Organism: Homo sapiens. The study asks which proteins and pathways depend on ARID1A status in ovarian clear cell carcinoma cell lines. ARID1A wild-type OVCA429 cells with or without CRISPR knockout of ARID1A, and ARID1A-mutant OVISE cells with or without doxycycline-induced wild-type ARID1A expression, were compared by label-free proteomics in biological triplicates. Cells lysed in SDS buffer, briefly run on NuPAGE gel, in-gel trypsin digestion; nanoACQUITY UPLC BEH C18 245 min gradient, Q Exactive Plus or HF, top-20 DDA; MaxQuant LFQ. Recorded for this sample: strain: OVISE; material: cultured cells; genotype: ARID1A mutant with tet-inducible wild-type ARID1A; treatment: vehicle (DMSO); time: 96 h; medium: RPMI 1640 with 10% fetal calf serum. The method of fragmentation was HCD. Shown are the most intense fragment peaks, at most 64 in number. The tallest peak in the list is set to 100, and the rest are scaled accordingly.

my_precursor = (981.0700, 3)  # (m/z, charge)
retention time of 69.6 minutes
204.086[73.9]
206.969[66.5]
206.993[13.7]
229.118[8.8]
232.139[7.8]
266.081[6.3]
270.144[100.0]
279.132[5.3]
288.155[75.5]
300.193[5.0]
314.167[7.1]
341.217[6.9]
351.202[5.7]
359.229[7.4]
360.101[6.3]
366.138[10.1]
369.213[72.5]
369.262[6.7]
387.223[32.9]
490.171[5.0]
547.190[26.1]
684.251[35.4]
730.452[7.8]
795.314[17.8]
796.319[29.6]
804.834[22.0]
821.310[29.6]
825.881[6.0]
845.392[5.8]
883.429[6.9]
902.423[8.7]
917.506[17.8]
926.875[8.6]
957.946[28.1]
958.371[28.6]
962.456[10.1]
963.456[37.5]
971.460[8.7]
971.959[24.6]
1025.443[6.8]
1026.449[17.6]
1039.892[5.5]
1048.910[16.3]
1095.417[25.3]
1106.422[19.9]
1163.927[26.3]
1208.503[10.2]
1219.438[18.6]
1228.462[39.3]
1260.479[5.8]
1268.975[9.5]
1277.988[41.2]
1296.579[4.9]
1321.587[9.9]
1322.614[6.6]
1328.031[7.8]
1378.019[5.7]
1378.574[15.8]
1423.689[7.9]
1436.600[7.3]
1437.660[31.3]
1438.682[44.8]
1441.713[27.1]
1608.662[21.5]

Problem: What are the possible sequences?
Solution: SVTVVEDDEDEDGDDLLHHHHGSHC[Carbamidomethyl]S
Chance of being right: 0.99

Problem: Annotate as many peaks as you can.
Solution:
266.08,y2+
490.17,y4+
547.19,y5+
684.25,y6+
821.31,y7+
958.37,y8+
1095.42,y9+
1208.50,y10+
1321.59,y11+
1436.60,y12+
1608.66,y14+
804.83,y14++
926.88,y16++
1048.91,y18++
1106.42,y19++
1163.93,y20++
1228.46,y21++
1277.99,y22++
288.16,b3+
387.22,b4+
845.39,b8+
1039.89,y18-H2O++
1219.44,y21-H2O++
1268.98,y22-H2O++
270.14,b3-H2O+
369.21,b4-H2O+
359.23,a4+
229.12,int. VE
300.19,int. VTV
360.10,int. EDD

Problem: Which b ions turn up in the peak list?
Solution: b3, b4 and b8.